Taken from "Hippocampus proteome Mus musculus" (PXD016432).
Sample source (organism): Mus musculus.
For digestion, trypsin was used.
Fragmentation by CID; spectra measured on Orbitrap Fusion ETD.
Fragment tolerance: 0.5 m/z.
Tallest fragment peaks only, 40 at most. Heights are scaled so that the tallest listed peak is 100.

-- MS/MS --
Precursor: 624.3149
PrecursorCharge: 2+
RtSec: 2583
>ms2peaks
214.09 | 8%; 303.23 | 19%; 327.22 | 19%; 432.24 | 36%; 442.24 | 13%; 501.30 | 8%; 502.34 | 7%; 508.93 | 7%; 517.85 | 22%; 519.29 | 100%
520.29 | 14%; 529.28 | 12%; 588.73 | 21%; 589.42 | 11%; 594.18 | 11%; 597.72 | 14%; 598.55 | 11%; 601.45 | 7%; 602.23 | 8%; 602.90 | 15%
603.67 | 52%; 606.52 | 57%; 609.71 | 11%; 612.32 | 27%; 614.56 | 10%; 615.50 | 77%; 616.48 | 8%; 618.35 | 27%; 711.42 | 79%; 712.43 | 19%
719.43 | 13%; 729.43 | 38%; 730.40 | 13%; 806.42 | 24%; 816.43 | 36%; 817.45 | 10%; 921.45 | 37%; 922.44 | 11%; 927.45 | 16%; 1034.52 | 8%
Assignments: 303.23 is y2 +QR, 432.24 is y3 +E, 519.29 is y4 +S, 618.35 is y5 +V, 719.43 is y6 +T, 806.42 is y7 +S, 921.45 is y8 +D, 1034.52 is y9 +I, 517.85 is y9++, 214.09 is b2 +[Carbamyl]-GI, 327.22 is b3 +I, 442.24 is b4 +D, 529.28 is b5 +S, 729.43 is b7 +TV, 816.43 is b8 +S, 601.45 is y5-NH3, 508.93 is y9-H2O++, 612.32 is b6-H2O, 711.42 is b7-H2O, 927.45 is b9-H2O, 602.23 is a6, 501.30 is y4-H2O or a5, 615.50 is precursor-H2O++, 520.29 is y4 isotope, 712.43 is b7-H2O isotope, 730.40 is b7 isotope, 817.45 is b8 isotope, 922.44 is y8 isotope
Interpretation: [Carbamyl]-GIIDSTVSEQR (fairly high)
Modifications: carbamylation on the N-terminus; Formula: C50H86N16O21; Calculated monoisotopic mass: 1246.6153 Da; Backbone bonds with an ion: 8 of 10; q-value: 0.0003; Protein: Plasma membrane calcium-transporting ATPase 1 (Atp2b1, G5E829); Precursor neutral mass: 1246.615 Da